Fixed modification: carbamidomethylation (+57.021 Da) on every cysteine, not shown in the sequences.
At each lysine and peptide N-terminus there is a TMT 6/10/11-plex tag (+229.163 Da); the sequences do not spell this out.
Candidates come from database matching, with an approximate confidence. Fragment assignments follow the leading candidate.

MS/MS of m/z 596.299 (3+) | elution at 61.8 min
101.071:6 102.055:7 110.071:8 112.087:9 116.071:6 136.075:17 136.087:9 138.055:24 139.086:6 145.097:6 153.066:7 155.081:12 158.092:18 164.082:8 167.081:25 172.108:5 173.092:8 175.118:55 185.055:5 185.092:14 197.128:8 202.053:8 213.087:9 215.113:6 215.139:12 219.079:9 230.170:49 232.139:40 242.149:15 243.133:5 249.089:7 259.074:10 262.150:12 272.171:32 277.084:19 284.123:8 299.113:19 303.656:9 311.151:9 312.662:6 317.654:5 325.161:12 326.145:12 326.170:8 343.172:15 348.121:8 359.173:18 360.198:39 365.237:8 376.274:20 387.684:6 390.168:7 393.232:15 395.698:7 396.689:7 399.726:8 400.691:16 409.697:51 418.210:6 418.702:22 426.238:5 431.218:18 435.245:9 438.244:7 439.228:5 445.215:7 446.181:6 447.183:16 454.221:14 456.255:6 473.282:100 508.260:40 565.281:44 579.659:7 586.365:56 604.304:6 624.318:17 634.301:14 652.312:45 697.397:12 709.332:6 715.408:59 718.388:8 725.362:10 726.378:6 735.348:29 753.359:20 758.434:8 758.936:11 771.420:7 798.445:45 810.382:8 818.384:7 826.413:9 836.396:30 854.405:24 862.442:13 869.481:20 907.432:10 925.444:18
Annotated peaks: 175.118 [y1], 232.139 [y2], 360.198 [y3], 473.282 [y4], 586.365 [y5], 715.408 [y6], 862.442 [y7], 393.232 [b1], 508.260 [b2], 565.281 [b3], 652.312 [b4], 753.359 [b5], 854.405 [b6], 925.444 [b7], 158.092 [y1-NH3], 215.113 [y2-NH3], 343.172 [y3-NH3], 456.255 [y4-NH3], 697.397 [y6-H2O], 798.445 [y7-CH4SO], 869.481 [y8-CH4SO], 634.301 [b4-H2O], 735.348 [b5-H2O], 836.396 [b6-H2O], 907.432 [b7-H2O], 365.237 [a1], 624.318 [a4], 725.362 [a5], 826.413 [a6], 145.097 [TA-CO internal], 155.081 [TA-H2O internal], 173.092 [TA internal], 215.139 [EI-CO internal], 219.079 [AM(+15.99) internal], 242.149 [LQ internal], 243.133 [EI internal], 249.089 [M(+15.99)E-CO internal], 259.074 [M(+15.99)E-H2O internal], 277.084 [M(+15.99)E internal], 348.121 [AM(+15.99)E internal], 390.168 [M(+15.99)EI internal], 101.071 [imm Q], 102.055 [imm E], 112.087 [imm R-NH3], 136.075 [imm Y], 230.170 [intact tag]
Top hit: YDGSTTAM(+15.99)EILQGR (99%)
Formula: C72[13C]4H124N19[15N]O27S
Calculated monoisotopic mass: 1785.8770 Da
Matched intensity: 63%
Bonds covered: 13 of 13
Measured neutral mass: 1785.875 Da
Order taken from the database: none

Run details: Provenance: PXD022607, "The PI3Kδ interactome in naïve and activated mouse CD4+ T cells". Origin (species): Mus musculus. Experimental condition: material: CD4+ T cell blasts; extract: streptavidin affinity purification; mixed: p110δ-AviTag vs control pull-down, unstimulated vs TCR-stimulated. Protease used: trypsin. Instrument used: Q Exactive Plus. Fragmentation used: HCD.